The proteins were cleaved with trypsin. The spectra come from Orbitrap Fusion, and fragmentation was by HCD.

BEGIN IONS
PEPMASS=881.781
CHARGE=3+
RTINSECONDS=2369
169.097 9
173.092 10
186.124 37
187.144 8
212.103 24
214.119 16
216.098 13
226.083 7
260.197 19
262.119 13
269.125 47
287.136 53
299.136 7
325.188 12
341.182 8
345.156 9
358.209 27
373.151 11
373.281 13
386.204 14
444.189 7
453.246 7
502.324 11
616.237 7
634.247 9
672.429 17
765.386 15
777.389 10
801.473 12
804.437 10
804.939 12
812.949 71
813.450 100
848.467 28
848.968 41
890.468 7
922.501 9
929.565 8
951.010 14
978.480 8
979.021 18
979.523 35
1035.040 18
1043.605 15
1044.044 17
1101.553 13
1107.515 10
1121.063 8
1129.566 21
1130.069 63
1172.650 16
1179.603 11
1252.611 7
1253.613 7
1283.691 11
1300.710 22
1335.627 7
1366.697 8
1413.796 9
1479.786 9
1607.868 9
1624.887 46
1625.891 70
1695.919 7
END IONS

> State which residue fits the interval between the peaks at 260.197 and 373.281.
The spacing of 113.084 matches leucine or isoleucine (L/I), whose residue mass is 113.084.

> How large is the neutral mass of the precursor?
From (m/z − 1.00728) × 3 we get 2642.321 Da.

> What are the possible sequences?
ATNVGDEGGFAPNIQENKEGLELLK (prob. 99%)

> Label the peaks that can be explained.
260.197: y2 | 373.281: y3 | 187.144: y3++ | 502.324: y4 | 672.429: y6 | 801.473: y7 | 929.565: y8 | 1043.605: y9 | 1172.650: y10 | 1300.710: y11 | 1413.796: y12 | 1624.887: y14 | 812.949: y14++ | 1695.919: y15 | 848.467: y15++ | 979.021: y18++ | 1129.566: y21++ | 173.092: b2 | 287.136: b3 | 386.204: b4 | 1283.691: y11-NH3 | 1607.868: y14-NH3 | 804.437: y14-NH3++ | 1035.040: y19-NH3++ | 1121.063: y21-NH3++ | 269.125: b3-H2O | 358.209: a4 | 169.097: internal AP | 186.124: internal NV-CO | 212.103: internal PN | 214.119: internal NV | 216.098: internal TN | 262.119: internal GGF | 325.188: internal PNI | 453.246: internal PNIQ | 804.939: y14-NH3++ isotope | 813.450: y14++ isotope | 848.968: y15++ isotope | 979.523: y18++ isotope | 1625.891: y14 isotope

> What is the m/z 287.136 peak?
The m/z 287.136 peak is b3, meaning the first 3 residues (ATN), charge 1+.

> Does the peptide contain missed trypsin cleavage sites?
The count is 1, after K18.